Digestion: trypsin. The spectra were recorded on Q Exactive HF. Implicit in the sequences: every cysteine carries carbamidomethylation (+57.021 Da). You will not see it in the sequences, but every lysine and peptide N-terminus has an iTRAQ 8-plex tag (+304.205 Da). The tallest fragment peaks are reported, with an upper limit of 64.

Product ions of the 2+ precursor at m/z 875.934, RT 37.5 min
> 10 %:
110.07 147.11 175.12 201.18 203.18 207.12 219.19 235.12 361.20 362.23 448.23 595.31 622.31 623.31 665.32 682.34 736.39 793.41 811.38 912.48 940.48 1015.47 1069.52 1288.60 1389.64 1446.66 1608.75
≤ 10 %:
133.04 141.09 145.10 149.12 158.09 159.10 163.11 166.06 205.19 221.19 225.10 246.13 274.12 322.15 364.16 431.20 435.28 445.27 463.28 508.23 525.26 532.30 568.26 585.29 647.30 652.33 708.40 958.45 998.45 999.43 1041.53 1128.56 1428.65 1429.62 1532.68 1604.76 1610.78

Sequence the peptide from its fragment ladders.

The precursor at m/z 875.934, charge 2+, has a neutral mass of 1749.853 Da.

We read the y series from the C-terminus, starting from water plus a proton (19.018):
y1 175.12: +156.10 = R
y2 361.20: +186.08 = W
y3 448.23: +87.03 = S
y4 585.29: +137.06 = H
y5 682.34: +97.05 = P
y6 811.38: +129.04 = E
y7 958.45: +147.07 = F
y8 1015.47: +57.02 = G
y9 1128.56: +113.09 = L/I
y10 1288.60: +160.04 = C(+57.02)
y11 1389.64: +101.04 = T
Last y -> MH+ (whole peptide): 361.22 = G with the terminal +304.21

b ladder as read from the N-terminus, with a proton (1.007) as the base:
b1 362.23: +361.22 = G with the terminal +304.21
b2 463.28: +101.05 = T
b3 623.31: +160.03 = C(+57.02)
b4 736.39: +113.08 = L/I
b5 793.41: +57.02 = G
b6 940.48: +147.07 = F
b7 1069.52: +129.04 = E

The match is GTCLGFEPHSWR (calculated mass 1749.856 Da). The masses do not tell L from I, so that choice is not read from the ladders.

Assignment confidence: very high, 99%
Explained peaks: 175.12 (y1); 361.20 (y2); 448.23 (y3); 585.29 (y4); 682.34 (y5); 811.38 (y6); 958.45 (y7); 1015.47 (y8); 508.23 (y8++); 1128.56 (y9); 1288.60 (y10); 1389.64 (y11); 362.23 (b1); 463.28 (b2); 623.31 (b3); 736.39 (b4); 793.41 (b5); 940.48 (b6); 1069.52 (b7); 652.33 (b9++); 158.09 (y1-NH3); 431.20 (y3-NH3); 568.26 (y4-NH3); 665.32 (y5-NH3); 998.45 (y8-NH3); 445.27 (b2-H2O); 435.28 (a2); 595.31 (a3); 708.40 (a4); 1041.53 (a7); 207.12 (internal-PH-CO); 225.10 (internal-HS); 235.12 (internal-PH); 246.13 (internal-CL-CO); 274.12 (internal-CL); 322.15 (internal-PHS); 364.16 (internal-EPH); 110.07 (imm H); 133.04 (imm C(cam))